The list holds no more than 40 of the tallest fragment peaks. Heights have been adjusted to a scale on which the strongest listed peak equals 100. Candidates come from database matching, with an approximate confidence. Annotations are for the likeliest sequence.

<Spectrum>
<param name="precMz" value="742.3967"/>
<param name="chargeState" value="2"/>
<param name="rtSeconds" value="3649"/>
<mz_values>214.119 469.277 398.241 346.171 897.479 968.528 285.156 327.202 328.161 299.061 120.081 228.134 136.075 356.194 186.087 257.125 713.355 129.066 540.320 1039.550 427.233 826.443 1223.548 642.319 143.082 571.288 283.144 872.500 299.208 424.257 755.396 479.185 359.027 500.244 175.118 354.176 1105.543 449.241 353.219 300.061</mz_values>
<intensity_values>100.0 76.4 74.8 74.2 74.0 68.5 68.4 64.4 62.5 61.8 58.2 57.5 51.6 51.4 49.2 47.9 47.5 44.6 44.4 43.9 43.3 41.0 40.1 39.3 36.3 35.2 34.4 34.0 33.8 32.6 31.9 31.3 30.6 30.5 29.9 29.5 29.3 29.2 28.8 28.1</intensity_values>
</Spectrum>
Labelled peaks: 143.08: b2; 214.12: b3; 257.13: int. QGA; 285.16: int. VQG; 299.21: a4; 327.20: b4; 328.16: y4-H2O; 346.17: y4; 356.19: int. AVQG; 398.24: b5; 469.28: b6; 540.32: b7; 755.40: b9; 826.44: b10; 897.48: b11; 968.53: b12; 1039.55: b13
Proposed peptide: AAALAAAQSAAAAVQGAA, 99%
PTMs: none; Elemental formula: C62H106N20O22; Monoisotopic mass: 1482.7791 Da; Mass error: -0.1 ppm; Matched intensity: 53%; Bonds covered: 12 of 17; Protein match: tRNA-binding domain-containing protein (SMACR_01042, A0A8S8ZTN3); Residues: 136-153; Organism: Sordaria macrospora; Precursor neutral mass: 1482.779 Da

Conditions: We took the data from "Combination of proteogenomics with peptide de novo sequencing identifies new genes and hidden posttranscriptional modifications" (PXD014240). The material is from Sordaria macrospora. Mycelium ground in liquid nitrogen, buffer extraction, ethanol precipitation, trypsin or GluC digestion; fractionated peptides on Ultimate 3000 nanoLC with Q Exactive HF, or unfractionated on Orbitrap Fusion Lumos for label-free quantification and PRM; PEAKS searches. The sample: strain: R19027 (wild type); genotype: wild type; genome: PRJNA391581; material: mycelium; time: 7 days; medium: BMM liquid medium; method: trypsin digestion, pH 8. Digestion was done with trypsin.